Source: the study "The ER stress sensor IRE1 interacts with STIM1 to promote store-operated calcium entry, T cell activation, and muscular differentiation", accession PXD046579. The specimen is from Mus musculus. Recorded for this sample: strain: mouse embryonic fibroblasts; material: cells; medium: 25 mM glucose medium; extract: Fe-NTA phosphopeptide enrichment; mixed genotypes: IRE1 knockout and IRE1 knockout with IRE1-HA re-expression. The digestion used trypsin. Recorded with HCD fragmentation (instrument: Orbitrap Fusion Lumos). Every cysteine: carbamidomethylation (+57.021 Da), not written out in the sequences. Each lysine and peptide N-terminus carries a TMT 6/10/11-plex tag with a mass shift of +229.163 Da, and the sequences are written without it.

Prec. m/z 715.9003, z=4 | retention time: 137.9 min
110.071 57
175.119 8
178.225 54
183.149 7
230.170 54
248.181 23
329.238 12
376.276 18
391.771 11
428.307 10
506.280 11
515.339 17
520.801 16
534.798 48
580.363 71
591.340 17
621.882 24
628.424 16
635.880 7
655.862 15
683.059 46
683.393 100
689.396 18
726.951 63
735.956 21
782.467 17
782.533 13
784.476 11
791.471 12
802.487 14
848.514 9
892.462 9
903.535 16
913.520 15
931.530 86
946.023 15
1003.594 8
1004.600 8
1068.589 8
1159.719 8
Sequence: VVSISSEHLEPIT(ph)PTKNNK
Reliability: high
Monoisotopic mass: 2859.5716 Da | Precursor mass error: +0.2 ppm | Matched intensity: 60% | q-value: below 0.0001 | Source protein: Transcription elongation factor SPT5 (Supt5h, O55201) | Location: 1016-1034 | Observed mass: 2859.572 Da
Labelled peaks:
110.071 57 H immonium
175.119 8 ?
178.225 54 ?
183.149 7 ?
230.170 54 intact tag
248.181 23 ?
329.238 12 b1
376.276 18 y1
391.771 11 ?
428.307 10 b2
506.280 11 ?
515.339 17 b3
520.801 16 ?
534.798 48 b8++
580.363 71 y6++
591.340 17 b9++
621.882 24 y7-H3PO4++
628.424 16 b4
635.880 7 ?
655.862 15 b10++
683.059 46 ?
683.393 100 ?
689.396 18 ?
726.951 63 y9-H3PO4++
735.956 21 ?
782.467 17 ?
782.533 13 ?
784.476 11 b6-H2O
791.471 12 y10-H3PO4++
802.487 14 b6
848.514 9 ?
892.462 9 ?
903.535 16 a7
913.520 15 b7-H2O
931.530 86 b7
946.023 15 ?
1003.594 8 ?
1004.600 8 ?
1068.589 8 b8
1159.719 8 y6